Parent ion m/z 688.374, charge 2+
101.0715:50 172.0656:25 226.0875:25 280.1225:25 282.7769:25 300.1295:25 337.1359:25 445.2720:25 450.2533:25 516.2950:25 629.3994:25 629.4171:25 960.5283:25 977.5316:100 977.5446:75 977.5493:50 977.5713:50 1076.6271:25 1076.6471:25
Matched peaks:
mz,ion
101.0715,immonium Q
300.1295,b3
445.2720,y4
629.3994,y6
960.5283,y9-NH3
977.5446,y9
1076.6271,y10
Plausible peptides:
#1 GNQVSNFLANAIK: fairly confident, 90%
Bonds covered: 4 of 12
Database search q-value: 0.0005
Protein: Uncharacterized protein (CHLRE_03g146167v5, A8J2X8)
Protein positions: 110-122
Taxon: Chlamydomonas reinhardtii

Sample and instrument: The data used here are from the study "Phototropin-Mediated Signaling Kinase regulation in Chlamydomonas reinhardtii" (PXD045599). Biological source: Chlamydomonas reinhardtii. Cleavage enzyme: trypsin. MS used: TripleTOF 5600.